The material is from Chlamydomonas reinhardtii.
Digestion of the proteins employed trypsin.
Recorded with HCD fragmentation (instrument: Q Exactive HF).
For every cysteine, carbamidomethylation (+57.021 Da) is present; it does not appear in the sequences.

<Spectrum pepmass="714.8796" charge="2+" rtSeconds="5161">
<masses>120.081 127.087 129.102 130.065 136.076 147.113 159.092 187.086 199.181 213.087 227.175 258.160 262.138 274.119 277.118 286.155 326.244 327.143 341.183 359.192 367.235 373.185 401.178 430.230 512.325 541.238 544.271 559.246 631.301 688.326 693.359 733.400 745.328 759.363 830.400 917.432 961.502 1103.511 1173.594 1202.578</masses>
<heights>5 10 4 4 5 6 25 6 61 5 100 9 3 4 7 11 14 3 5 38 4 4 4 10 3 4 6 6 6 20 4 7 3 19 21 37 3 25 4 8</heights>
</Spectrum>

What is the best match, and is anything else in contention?
* LLVWSAAGSNAPDK, confident

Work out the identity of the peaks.
mz,ion
227.175,b2
199.181,a2
359.192,y3
917.432,y10
1103.511,y11
159.092,imm. W
830.400,y9
688.326,y7
759.363,y8
326.244,b3
286.155,int. VW
430.230,y4
258.160,int. VW-CO
1202.578,y12
147.113,y1
544.271,y5
631.301,y6
213.087,int. PD
341.183,y3-H2O
274.119,int. WS
129.102,y1-H2O
373.185,int. VWS
262.138,y2
512.325,b4

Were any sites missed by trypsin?
There are none.

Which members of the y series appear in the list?
y1, y2, y3, y4, y5, y6, y7, y8, y9, y10, y11 and y12.

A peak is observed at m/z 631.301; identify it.
At m/z 631.301 the ion is y6, which denotes the last 6 residues (SNAPDK), charge 1+.

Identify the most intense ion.
The annotation at m/z 227.175 is b2, which stands for the first 2 residues (LL), charge 1+.